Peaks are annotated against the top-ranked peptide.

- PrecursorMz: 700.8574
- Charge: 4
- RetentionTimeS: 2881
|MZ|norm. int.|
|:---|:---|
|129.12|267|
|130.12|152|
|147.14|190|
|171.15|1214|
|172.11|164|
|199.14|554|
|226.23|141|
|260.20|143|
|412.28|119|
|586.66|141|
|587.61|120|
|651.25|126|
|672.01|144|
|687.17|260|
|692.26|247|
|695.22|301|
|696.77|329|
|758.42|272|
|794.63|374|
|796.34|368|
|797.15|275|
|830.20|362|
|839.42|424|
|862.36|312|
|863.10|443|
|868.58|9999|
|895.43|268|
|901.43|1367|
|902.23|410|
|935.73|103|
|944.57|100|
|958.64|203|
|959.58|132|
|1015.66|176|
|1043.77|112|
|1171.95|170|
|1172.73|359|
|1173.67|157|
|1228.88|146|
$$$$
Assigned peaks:
ion	m/z
y10	1172.73
y14^2+	794.63
y15^2+	830.20
y20^3+	758.42
y21^3+	796.34
y22^3+	839.42
y23^3+	868.58
y24^3+	901.43
b2	199.14
y1-H2O	129.12
a2	171.15
y10 isotope	1173.67
Likeliest peptide: VVSENSRQELASQAERAEELGQELK (confidence 0.99)
Modifications: none
Elemental formula: C115H194N36O45
Calculated monoisotopic mass: 2799.3999 Da
Error: +0.2 ppm
Matched intensity: 74%
Cleavages seen: 8 of 24
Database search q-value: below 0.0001
Taxon: Mus musculus
Stretches of unproven order: S6-L10, S12-E15, R16-K25

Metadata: Biological source: Mus musculus. Recorded for this sample: strain: TX1072 female embryonic stem cell line or derived clone; material: embryonic stem cell nuclear extract; extract: anti-FLAG immunoprecipitation, on-bead digest. The protease used was trypsin. Spectra were acquired by HCD fragmentation; the instrument was Orbitrap Fusion. Fragment masses are of low resolution, good to about 0.5 m/z.